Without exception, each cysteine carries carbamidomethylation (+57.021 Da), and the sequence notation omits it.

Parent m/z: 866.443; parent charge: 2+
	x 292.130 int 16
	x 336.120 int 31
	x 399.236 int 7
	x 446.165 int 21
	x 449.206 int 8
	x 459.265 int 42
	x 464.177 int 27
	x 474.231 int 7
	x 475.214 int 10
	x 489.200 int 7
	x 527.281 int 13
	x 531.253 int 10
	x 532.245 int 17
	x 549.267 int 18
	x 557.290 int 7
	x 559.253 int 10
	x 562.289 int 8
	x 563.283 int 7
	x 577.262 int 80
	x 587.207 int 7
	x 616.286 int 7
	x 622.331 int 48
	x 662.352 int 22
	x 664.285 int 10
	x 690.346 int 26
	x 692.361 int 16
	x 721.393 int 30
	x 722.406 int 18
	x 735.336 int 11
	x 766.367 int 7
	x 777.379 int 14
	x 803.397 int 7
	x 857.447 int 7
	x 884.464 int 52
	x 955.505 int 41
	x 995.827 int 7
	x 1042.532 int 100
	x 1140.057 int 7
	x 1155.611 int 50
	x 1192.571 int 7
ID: GAYGDILSAYVYGLNR (50%); else GAYGDLLSAYVYGLNR (50%)
Precursor neutral mass: 1730.871 Da
Fragment annotation, assuming the first: [(1042.532, "y9"), (577.262, "b6"), (884.464, "y7"), (1155.611, "y10"), (622.331, "y5"), (459.265, "y4"), (955.505, "y8"), (336.120, "int(YGD)"), (721.393, "y6"), (464.177, "b5"), (690.346, "b7"), (662.352, "a7"), (446.165, "b5-H2O"), (549.267, "a6"), (692.361, "y12++"), (292.130, "b3"), (777.379, "b8"), (559.253, "b6-H2O"), (449.206, "int(YGDI)")]

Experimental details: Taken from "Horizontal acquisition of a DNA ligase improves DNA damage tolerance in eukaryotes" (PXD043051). Sampled organism(s): Adineta vaga. Sample conditions: material: whole animal soluble protein extract. The proteins were cleaved with trypsin. The instrument used was timsTOF Pro.